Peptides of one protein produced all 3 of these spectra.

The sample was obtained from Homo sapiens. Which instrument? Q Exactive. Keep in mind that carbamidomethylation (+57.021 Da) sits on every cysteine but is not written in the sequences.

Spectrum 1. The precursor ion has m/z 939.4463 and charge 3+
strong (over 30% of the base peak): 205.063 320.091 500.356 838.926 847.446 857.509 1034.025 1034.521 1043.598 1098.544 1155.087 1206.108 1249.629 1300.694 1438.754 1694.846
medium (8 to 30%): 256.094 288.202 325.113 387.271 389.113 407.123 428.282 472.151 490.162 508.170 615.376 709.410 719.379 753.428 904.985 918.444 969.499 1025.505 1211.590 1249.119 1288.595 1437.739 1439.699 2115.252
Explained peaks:
- y13++, 847.446
- b3, 320.091
- y17++, 1098.544
- b2, 205.063
- y18++, 1155.087
- y16++ isotope, 1034.521
- y4, 500.356
- y11 isotope, 1438.754
- y20++ isotope, 1249.629
- y8, 1043.598
- y10, 1300.694
- y13-NH3++, 838.926
- y7, 857.509
- y16++, 1034.025
- y5, 615.376
- y11, 1437.739
- b3-CH4SO, 256.094
- b4, 407.123
- b5, 508.170
- y15++, 969.499
- y11++, 719.379
- y16-NH3++, 1025.505
- y20++, 1249.119
- y3, 387.271
- b4-H2O, 389.113
- b5-H2O, 490.162
- y2, 288.202
Likeliest peptide: M(ox)GDSTLEEMIQQHQEWLEDLVIR, very high, 99%

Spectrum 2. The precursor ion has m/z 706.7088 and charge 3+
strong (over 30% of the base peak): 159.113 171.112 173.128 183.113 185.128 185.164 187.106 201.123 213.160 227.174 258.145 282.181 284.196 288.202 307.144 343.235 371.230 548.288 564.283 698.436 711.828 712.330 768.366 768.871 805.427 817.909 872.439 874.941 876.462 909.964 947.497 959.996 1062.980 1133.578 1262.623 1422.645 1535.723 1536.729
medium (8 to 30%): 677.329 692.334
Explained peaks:
- b2, 201.123
- b3-H2O, 282.181
- int. VAL, 284.196
- y13++, 817.909
- y11, 1422.645
- y15++, 909.964
- a2, 173.128
- y8, 947.497
- y11++ isotope, 712.330
- y11++, 711.828
- y7, 876.462
- y12++ isotope, 768.871
- int. KE, 258.145
- int. AL, 185.128
- b4, 371.230
- y12++, 768.366
- y2, 307.144
- int. LV-CO, 185.164
- y9, 1133.578
- y12 isotope, 1536.729
- y10, 1262.623
- y6, 805.427
- int. LV, 213.160
- y4, 564.283
- y12, 1535.723
- a4, 343.235
- int. VA, 171.112
- int. SV-CO, 159.113
- int. SV, 187.106
- b2-H2O, 183.113
- y5, 692.334
Likeliest peptide: ISVALVICEWAALQKECK, very high, 99%

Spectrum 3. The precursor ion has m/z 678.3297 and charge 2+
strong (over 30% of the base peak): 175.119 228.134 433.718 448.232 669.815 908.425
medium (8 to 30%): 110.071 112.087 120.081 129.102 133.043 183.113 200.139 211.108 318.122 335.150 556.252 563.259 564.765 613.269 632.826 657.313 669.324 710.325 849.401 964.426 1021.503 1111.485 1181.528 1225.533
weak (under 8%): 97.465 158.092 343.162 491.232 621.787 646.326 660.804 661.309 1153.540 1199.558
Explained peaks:
- y6++, 433.718
- y3, 448.232
- b7, 908.425
- y1, 175.119
- parent-NH3++, 669.815
- b2, 228.134
- y2-NH3, 318.122
- y5, 710.325
- y9-NH3++, 613.269
- b8, 1021.503
- b9, 1181.528
- parent-H2O++, 669.324
- y7-NH3, 964.426
- y4, 563.259
- immonium F, 120.081
- y6-NH3, 849.401
- b2-NH3, 211.108
- y9-NH3, 1225.533
- immonium R-NH3, 112.087
- immonium C(cam), 133.043
- y2, 335.150
- y8++, 564.765
- a2, 200.139
- y8-NH3++, 556.252
- y1-NH3, 158.092
- b5, 646.326
- y7++, 491.232
- y9++, 621.787
- a9, 1153.540
Likeliest peptide: LNFDRFDICR, very high, 99%

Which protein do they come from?
TATA-binding protein-associated factor 172 (BTAF1, O14981).